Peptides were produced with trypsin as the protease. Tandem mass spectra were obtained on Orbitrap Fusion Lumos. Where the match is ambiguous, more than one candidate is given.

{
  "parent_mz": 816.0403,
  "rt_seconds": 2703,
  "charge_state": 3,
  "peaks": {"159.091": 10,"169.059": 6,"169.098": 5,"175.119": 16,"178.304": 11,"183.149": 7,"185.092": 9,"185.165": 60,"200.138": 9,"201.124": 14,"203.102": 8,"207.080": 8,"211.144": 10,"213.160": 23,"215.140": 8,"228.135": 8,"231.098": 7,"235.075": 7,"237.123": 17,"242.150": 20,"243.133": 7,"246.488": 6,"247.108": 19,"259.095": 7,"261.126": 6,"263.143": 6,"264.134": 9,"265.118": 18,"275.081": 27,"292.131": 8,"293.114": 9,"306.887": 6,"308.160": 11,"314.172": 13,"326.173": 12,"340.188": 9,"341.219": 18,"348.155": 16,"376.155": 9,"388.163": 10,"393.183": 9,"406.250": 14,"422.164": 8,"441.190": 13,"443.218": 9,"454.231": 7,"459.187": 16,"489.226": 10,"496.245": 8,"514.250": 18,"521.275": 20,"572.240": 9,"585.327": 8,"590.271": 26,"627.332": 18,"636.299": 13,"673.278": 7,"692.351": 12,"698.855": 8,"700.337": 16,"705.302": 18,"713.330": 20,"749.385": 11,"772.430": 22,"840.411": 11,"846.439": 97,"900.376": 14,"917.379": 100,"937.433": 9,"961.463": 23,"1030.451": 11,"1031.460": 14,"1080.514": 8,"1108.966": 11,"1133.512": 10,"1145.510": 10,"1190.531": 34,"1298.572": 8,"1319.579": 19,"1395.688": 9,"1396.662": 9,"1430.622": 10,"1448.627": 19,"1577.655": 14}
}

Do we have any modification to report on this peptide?
Yes, as follows: deamidation on N17.

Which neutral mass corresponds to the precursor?
2445.099 Da, where the mass equals 3 times (m/z − 1.00728).

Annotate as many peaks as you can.
406.250 is y3 +MKK; 521.275 is y4 +D; 636.299 is y5 +N(+0.98); 749.385 is y6 +L; 846.439 is y7 +P; 961.463 is y8 +D; 1133.512 is y10 +GD; 1190.531 is y11 +G; 1319.579 is y12 +E; 1448.627 is y13 +E; 1577.655 is y14 +E; 213.160 is b2 +VL; 341.219 is b3 +Q; 1430.622 is y13-H2O; 1108.966 is y19-NH3²⁺; 185.165 is a2; 326.173 is int DPL; 572.240 is int PLN(+0.98)DM; 700.337 is int PLN(+0.98)DMK

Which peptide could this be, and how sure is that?
VLQYTTYEEEGGDDPLN(+0.98)DMKK
ID confidence: 99%

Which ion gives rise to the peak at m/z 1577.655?
The m/z 1577.655 peak is y14, meaning the last 14 residues (EEEGGDDPLNDMKK), charge 1+.

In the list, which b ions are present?
b2 and b3.

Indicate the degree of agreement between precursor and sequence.
The m/z should be 816.0371 in theory, so the error is +4.0 ppm.